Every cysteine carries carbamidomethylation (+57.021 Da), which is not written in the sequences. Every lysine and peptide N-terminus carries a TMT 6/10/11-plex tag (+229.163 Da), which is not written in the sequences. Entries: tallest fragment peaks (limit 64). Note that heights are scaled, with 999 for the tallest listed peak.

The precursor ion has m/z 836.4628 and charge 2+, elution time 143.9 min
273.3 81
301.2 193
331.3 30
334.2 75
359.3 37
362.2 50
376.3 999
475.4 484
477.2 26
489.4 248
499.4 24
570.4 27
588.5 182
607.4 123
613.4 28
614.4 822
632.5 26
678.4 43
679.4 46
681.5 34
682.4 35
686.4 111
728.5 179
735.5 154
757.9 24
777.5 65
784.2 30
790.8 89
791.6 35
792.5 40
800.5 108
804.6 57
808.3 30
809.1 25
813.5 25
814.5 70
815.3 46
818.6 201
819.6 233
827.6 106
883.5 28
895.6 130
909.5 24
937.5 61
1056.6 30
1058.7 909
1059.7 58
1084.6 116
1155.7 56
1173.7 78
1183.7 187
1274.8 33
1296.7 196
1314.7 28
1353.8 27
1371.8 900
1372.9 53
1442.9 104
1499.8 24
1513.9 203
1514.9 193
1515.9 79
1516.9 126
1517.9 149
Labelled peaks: 376.3 = y1+, 1058.7 = y6+, 1371.8 = y9+, 614.4 = b4+, 489.4 = y2+, 1296.7 = b9+, 301.2 = b1+, 1183.7 = b8+, 588.5 = y3+, 735.5 = y4+, 895.6 = y5+, 1084.6 = b7+, 686.4 = y9++, 827.6 = prec-H2O++, 273.3 = a1+, 1173.7 = y7+, 777.5 = b5+, 937.5 = b6+, 1059.7 = y6+ isotope, 1372.9 = y9+ isotope, 359.3 = y1-NH3+, 1274.8 = y8+, 1056.6 = a7+, 1353.8 = y9-H2O+, 909.5 = a6+, 499.4 = b3+
Match: APTDYCFVLK (confidence 99%)
Precursor error: +0.2 ppm; Share of listed intensity explained: 64%; Bond coverage: 9 of 9; Organism: Homo sapiens; Precursor neutral mass: 1670.911 Da; Stretches of unproven order: none

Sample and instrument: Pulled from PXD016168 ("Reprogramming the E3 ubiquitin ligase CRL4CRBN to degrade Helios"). Sample species: Homo sapiens. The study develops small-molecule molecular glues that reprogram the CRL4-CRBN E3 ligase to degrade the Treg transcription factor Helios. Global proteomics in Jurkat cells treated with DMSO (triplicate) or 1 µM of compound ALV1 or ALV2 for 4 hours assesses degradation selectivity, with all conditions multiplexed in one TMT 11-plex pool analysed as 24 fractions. Recorded for this sample: run type: fraction series; strain: Jurkat; material: cells; health: T-cell acute lymphoblastic leukemia cell line; time: 4 hours; tmt channels: vehicle (DMSO) x3, ALV1 1 µM, ALV2 1 µM; fraction: 14. enzyme=trypsin. Fragment spectra were generated by CID and measured on Orbitrap Fusion Lumos. MS2 resolution: low (0.5 m/z tolerance).